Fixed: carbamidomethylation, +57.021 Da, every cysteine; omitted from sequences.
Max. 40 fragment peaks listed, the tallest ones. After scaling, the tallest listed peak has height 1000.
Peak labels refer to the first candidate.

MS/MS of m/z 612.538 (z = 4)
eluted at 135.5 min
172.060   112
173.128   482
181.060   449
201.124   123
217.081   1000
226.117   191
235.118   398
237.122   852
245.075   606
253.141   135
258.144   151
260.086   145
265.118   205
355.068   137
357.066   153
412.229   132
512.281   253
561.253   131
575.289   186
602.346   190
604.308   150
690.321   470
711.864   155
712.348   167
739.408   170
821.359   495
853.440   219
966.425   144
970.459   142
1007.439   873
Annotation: 412.23 y3 +HQK, 575.29 y4 +Y, 690.32 y5 +D, 821.36 y6 +M, 1007.44 y7 +W, 245.08 b2 +DE, 258.14 y2-NH3, 217.08 a2
Ranked matches:
#1 DEANKIAENNDLLWMDYHQK	90%
PTMs: none
Explained intensity: 43%
Precursor neutral mass: 2446.123 Da
Stretches of unproven order: D1-E2, A3-L13, H18-K20

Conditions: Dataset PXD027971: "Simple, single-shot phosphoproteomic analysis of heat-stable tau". The study's record names Macaca mulatta and Rattus norvegicus. Sample conditions: material: dorsolateral prefrontal cortex; time: 28.6 years of age; age group: aged; extract: heat-stable fraction, total lysate (unenriched). Proteolytic enzyme: trypsin. MS used: Q Exactive.